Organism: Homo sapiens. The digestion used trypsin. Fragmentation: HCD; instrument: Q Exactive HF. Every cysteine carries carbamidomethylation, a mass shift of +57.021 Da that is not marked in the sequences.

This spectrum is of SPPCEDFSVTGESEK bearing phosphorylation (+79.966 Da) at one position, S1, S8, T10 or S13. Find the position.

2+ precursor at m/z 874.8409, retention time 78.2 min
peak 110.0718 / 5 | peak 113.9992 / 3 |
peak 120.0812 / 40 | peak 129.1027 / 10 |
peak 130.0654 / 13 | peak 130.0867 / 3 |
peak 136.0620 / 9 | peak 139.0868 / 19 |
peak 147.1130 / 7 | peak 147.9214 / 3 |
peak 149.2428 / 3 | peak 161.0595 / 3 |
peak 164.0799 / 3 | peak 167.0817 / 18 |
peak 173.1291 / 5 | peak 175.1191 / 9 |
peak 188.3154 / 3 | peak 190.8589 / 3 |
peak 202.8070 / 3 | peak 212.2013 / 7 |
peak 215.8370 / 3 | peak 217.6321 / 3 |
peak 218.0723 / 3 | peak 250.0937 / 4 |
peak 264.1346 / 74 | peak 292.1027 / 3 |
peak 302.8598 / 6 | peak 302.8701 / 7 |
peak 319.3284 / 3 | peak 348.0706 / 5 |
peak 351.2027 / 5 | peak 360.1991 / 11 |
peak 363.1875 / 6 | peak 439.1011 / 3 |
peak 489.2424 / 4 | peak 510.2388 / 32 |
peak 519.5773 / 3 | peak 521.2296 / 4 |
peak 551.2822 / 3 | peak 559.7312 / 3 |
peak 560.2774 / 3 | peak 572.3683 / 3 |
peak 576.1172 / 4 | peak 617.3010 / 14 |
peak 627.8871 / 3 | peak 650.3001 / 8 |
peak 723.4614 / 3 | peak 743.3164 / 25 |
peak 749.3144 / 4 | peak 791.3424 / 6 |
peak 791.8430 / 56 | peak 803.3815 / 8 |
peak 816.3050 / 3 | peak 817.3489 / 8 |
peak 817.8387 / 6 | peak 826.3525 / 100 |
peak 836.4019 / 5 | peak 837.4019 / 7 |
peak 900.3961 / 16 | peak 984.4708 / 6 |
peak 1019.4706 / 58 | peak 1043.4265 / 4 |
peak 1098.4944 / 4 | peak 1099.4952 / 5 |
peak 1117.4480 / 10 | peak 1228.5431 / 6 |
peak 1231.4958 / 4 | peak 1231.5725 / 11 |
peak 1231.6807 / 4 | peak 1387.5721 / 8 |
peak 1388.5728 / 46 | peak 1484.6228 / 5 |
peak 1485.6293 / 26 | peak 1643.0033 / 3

The modified residue is S1: S[+79.9663]PPCEDFSVTGESEK. With the modification on S1 there is a fit to y14^2 at 791.3424, y8 at 836.4019 and y12 at 1387.5721; with it on S8 there is not. The signal assigned to y6 at 650.3001, y14^2 at 791.3424 and y12 at 1387.5721 is compatible with S1 and not with T10. Localization to S1 is in line with y3 at 363.1875, y6 at 650.3001 and y12 at 1387.5721; localization to S13 is not.

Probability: 99%
Peak identities: b3-98 264.1346, immonium F 120.0812, b2-98 167.0817, y1-18 129.1027, y6 650.3001, y12 1387.5721, y1 147.1130, y3 363.1875, y14^2 791.3424, y8 836.4019, y13 1484.6228, y10 isotope 1099.4952, y10 1098.4944, y1-17 130.0867